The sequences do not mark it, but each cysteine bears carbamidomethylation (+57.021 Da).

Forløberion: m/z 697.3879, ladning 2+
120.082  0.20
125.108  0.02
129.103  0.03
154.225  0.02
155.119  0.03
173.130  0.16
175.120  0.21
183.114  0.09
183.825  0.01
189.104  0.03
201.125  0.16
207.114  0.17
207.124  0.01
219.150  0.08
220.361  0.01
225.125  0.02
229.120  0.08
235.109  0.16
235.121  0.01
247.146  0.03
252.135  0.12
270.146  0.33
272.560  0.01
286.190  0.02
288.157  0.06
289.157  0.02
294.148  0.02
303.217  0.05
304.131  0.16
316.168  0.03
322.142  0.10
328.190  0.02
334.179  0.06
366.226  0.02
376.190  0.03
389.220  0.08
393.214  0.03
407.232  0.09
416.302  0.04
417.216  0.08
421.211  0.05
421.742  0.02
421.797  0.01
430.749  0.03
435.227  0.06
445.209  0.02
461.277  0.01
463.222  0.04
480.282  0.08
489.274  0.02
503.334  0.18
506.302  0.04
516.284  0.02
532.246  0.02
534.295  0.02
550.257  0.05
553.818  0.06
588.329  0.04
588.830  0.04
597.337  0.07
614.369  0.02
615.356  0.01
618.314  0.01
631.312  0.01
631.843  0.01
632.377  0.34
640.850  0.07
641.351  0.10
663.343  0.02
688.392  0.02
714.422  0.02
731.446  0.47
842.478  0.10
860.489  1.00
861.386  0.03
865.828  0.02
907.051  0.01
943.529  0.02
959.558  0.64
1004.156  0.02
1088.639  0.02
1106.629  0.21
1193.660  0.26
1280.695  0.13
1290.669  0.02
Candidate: LSSFVEVESIKR [secure]
Modified residues: none
Calculated monoisotopic mass: 1392.7613 Da
Precursor error: -0.0 ppm
Share of listed intensity explained: 90%
Bond coverage: 11 of 11
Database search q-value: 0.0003
Specificity: one end was not made by the enzyme
Fragment assignments: y7 (860.49) | y8 (959.56) | y6 (731.45) | y5 (632.38) | b3-H2O (270.15) | y10 (1193.66) | y9 (1106.63) | y1 (175.12) | immonium F (120.08) | y4 (503.33) | int. SF-CO (207.11) | int. SF (235.11) | b2 (201.13) | a2 (173.13) | int. SSF-H2O (304.13) | y11 (1280.70) | y7-H2O (842.48) | y11++ isotope (641.35) | int. SSF (322.14) | a4 (407.23) | b2-H2O (183.11) | int. FV-CO (219.15) | y8++ (480.28) | b4-H2O (417.22) | int. VE (229.12) | y10++ (597.34) | y11++ (640.85) | int. SFV (334.18) | b3 (288.16) | y9++ (553.82) | b4 (435.23) | int. SSFV (421.21) | y2 (303.22) | y10-H2O++ isotope (588.83) | int. SFVE (463.22) | a5 (506.30) | y3 (416.30) | y10-H2O++ (588.33) | y7++ (430.75) | int. SFV-H2O (316.17) | int. FV (247.15) | int. FVE (376.19) | y7-H2O++ (421.74) | b5-H2O (516.28) | b5 (534.30) | y5-H2O (614.37) | int. VEV (328.19) | y6++ (366.23) | y6-NH3 (714.42) | y2-NH3 (286.19) | prec-H2O++ (688.39) | b6 (663.34) | y5-NH3 (615.36) | y11-H2O++ (631.84)

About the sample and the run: For digestion, trypsin was used. Data were collected with HCD fragmentation on Orbitrap Exploris 480.